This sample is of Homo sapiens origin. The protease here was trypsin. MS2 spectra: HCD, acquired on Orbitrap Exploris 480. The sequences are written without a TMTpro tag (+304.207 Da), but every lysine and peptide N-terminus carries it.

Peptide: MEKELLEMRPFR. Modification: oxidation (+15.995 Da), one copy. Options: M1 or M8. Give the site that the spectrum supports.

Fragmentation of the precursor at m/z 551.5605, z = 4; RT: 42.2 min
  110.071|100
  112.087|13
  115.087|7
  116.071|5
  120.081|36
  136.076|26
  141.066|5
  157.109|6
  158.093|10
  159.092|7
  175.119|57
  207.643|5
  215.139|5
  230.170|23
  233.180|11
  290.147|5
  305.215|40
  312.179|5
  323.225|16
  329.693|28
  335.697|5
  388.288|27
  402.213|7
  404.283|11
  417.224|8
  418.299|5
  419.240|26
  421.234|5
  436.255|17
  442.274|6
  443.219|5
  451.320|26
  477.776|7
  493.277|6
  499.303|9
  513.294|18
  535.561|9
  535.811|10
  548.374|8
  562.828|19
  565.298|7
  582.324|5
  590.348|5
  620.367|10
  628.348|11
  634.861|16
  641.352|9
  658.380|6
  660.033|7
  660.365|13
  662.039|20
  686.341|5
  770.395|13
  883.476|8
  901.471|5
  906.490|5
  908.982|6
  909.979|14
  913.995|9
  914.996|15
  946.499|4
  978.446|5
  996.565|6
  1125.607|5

Putting the modification on M8 matches b1+ at 436.255, b3++ at 499.303 and b5++ at 620.367; putting it on M1 does not. Assigned site M8: MEKELLEM[+15.9949]RPFR.

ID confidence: 0.99
Assignments: y1+ at 175.119, y3+ at 419.240, b1+ at 436.255, b2+ at 565.298, b3++ at 499.303, b5++ at 620.367, y1-H2O+ at 157.109, y1-NH3+ at 158.093, y3-NH3+ at 402.213, y5-CH4SO+ at 658.380, y7-H2O+ at 946.499, precursor-CH4SO++++ at 535.561, immonium R-NH3 at 112.087, immonium F at 120.081, intact tag at 305.215, precursor-CH4SO++++ 13C at 535.811